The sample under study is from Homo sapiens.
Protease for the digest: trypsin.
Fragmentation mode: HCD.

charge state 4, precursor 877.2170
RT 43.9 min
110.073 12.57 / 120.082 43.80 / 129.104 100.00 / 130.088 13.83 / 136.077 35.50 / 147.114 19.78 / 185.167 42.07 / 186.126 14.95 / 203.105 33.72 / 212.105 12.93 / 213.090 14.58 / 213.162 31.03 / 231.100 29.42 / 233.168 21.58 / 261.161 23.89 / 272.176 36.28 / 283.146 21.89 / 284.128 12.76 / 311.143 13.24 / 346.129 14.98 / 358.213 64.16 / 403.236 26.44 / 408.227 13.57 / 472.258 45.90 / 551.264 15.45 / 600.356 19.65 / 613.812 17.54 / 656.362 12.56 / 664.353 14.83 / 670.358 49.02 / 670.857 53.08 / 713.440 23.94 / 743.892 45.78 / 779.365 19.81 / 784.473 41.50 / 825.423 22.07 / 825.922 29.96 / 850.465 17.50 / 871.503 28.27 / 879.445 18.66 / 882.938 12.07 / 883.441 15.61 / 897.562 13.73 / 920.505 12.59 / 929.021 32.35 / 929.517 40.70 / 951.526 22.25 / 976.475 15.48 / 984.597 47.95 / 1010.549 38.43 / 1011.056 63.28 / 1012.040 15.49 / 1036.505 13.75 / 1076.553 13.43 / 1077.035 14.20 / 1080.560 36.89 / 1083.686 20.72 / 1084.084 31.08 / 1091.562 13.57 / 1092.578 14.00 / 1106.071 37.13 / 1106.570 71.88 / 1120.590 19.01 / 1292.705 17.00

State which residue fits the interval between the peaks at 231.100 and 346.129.
The step is 115.029; aspartate (D) has residue mass 115.027 and matches it.

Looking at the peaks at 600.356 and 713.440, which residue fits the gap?
The peaks are 113.084 apart, matching leucine or isoleucine (L/I) with residue mass 113.084.

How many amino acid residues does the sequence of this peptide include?
Peptide length = 31 residues.

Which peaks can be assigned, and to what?
147.114: y1 | 261.161: y2 | 358.213: y3 | 472.258: y4 | 600.356: y5 | 713.440: y6 | 784.473: y7 | 897.562: y8 | 984.597: y9 | 871.503: y17(2+) | 929.021: y18(2+) | 1010.549: y19(2+) | 1084.084: y20(2+) | 231.100: b2 | 346.129: b3 | 613.812: b10(2+) | 670.358: b11(2+) | 743.892: b12(2+) | 825.423: b13(2+) | 882.938: b14(2+) | 1120.590: b30(3+) | 129.104: y1-18 | 130.088: y1-17 | 920.505: y18-17(2+) | 213.090: b2-18 | 203.105: a2 | 186.126: internal GK | 212.105: internal NP | 283.146: internal YF-28 | 311.143: internal YF | 120.082: Imm-F | 136.077: Imm-Y | 670.857: b11(2+) 13C | 825.922: b13(2+) 13C | 883.441: b14(2+) 13C | 929.517: y18(2+) 13C | 1011.056: y19(2+) 13C

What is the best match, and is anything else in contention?
TEDGKKEKYFLFYDGETVSGKVSLALKNPNK, firm, 99%